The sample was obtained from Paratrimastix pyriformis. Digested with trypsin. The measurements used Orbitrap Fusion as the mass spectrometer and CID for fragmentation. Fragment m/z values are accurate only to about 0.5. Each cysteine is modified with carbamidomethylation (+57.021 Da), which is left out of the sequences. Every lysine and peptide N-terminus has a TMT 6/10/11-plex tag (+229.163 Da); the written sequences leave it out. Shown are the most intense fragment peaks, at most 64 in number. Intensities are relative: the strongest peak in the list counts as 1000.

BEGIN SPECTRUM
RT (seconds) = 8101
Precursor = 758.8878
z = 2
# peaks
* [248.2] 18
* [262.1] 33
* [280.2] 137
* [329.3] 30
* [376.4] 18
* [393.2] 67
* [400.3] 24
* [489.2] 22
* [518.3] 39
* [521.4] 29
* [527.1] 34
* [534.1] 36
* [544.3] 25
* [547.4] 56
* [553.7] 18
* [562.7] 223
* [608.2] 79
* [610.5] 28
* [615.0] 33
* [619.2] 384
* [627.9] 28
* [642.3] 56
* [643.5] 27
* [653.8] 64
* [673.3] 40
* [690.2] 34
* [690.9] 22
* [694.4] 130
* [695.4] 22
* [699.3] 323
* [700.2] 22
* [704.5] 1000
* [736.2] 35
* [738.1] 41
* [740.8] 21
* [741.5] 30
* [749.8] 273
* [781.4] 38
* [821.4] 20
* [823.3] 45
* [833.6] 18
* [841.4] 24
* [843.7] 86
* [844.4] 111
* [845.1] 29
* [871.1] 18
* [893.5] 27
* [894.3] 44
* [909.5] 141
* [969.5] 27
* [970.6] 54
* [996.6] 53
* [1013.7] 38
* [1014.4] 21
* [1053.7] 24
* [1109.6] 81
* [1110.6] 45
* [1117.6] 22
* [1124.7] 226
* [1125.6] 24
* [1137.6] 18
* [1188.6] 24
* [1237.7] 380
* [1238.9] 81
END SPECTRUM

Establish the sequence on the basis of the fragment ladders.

The neutral mass is 1515.761 Da for the 2+ precursor at m/z 758.8878.

The y ladder begins at 19.018 (water plus a proton) and is read from the C-terminus:
y2 280.2: +261.2 = a gap consistent with C(+57.02) + T, or F + N, or M(+15.99) + N
y3 393.2: +113.0 = L/I
y? 521.4: +128.2 = a gap consistent with Q, or A + G
y? 823.3: +301.9 = an open gap
y? 970.6: +147.3 = F
y? 1117.6: +147.0 = F
y? 1188.6: +71.0 = A
Subtract the last y ion from the whole peptide (MH+): 328.2 = V with the terminal +229.16

The b ions, taken from the N-terminus, build up from a proton (1.007):
b1 329.3: +328.3 = V with the terminal +229.16
b2 400.3: +71.0 = A
b3 547.4: +147.1 = F
b4 694.4: +147.0 = F
b5 781.4: +87.0 = S
b6 909.5: +128.1 = Q
b7 996.6: +87.1 = S
b8 1053.7: +57.1 = G
b9 1124.7: +71.0 = A
b10 1237.7: +113.0 = L/I
Going from the last b ion to the whole peptide (MH+ minus water): 261.1 = a gap consistent with C(+57.02) + T, or F + N, or M(+15.99) + N

Sequence with mass gaps: VAFFSQSGAL[gap 261.2]. I and L are not distinguished.

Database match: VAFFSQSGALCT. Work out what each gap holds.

261.2 = C(cam)T (calculated 261.078)
Total: 1515.759 Da calculated, 1515.761 Da from the precursor.

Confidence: 99%
Fragment ions: 262.1 (y2-H2O), 280.2 (y2), 329.3 (b1), 393.2 (y3), 400.3 (b2), 521.4 (y5), 547.4 (b3), 694.4 (b4), 695.4 (b4 M+1), 749.8 (precursor-H2O²⁺), 781.4 (b5), 823.3 (y8), 909.5 (b6), 970.6 (y9), 996.6 (b7), 1053.7 (b8), 1117.6 (y10), 1124.7 (b9), 1125.6 (b9 M+1), 1188.6 (y11), 1237.7 (b10), 1238.9 (b10 M+1)